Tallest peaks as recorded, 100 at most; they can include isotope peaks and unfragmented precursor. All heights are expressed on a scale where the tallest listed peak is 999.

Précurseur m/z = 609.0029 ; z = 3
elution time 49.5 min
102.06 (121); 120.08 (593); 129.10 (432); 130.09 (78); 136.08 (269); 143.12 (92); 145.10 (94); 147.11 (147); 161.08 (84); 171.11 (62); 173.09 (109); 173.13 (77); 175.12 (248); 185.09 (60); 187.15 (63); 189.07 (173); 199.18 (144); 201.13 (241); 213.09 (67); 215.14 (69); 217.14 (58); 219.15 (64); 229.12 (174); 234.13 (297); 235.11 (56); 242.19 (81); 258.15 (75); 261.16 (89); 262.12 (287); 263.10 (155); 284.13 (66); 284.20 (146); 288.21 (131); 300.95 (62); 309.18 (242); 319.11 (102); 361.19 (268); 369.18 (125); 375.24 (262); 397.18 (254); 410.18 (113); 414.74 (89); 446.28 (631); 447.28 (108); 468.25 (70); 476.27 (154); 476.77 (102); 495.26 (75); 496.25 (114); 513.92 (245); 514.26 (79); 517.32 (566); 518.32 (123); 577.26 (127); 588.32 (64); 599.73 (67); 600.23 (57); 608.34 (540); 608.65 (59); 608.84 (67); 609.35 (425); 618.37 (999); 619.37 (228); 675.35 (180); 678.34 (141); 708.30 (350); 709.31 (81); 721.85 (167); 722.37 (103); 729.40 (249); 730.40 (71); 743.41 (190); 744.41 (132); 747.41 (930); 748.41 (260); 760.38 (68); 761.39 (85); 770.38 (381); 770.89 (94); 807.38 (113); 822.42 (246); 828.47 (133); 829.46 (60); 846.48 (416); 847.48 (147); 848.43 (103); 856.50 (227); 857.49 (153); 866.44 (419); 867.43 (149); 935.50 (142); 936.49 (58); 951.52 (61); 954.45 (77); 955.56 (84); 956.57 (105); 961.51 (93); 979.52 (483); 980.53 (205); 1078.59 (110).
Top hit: LKTDTYSGIVETAASIR, almost certain
Mods: none
Calculated mass: 1823.9629 Da
Intensity explained: 43%
Bonds covered: 10 of 16
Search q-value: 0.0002
Neutral mass: 1823.987 Da
Residues whose order the peaks leave open: L1-K2, T3-G8
Marked peaks:
102.06 E immonium
136.08 Y immonium
175.12 y1
242.19 b2
258.15 int. SGI
288.21 y2
375.24 y3
414.74 y8-H2O(2+)
446.28 y4
447.28 y4 M+1
517.32 y5
518.32 y5 M+1
618.37 y6
619.37 y6 M+1
729.40 y7-H2O
730.40 y7-H2O M+1
747.41 y7
748.41 y7 M+1
828.47 y8-H2O
829.46 y8-NH3
846.48 y8
847.48 y8 M+1
848.43 b8-H2O
866.44 b8
867.43 b8 M+1
951.52 a9
961.51 b9-H2O
979.52 b9
980.53 b9 M+1
1078.59 b10
Probable co-eluting peptide: LGILFSGQGAQK [z=2] - y1 147.11, b2 171.11, b3 284.20, y6 588.32, y7 675.35, y8 822.42, y9 935.50

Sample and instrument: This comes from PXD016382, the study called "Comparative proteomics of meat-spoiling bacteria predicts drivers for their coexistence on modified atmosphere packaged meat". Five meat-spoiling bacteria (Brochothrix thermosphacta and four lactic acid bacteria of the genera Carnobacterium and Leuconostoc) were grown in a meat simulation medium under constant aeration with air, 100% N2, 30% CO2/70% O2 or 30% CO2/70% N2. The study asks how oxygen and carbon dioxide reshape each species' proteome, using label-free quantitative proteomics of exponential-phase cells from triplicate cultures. Sample conditions: material: bacterial cells; medium: meat simulation medium; time: exponential growth phase. Proteolytic enzyme: trypsin. Instrument: Q Exactive HF-X (fragmentation by HCD).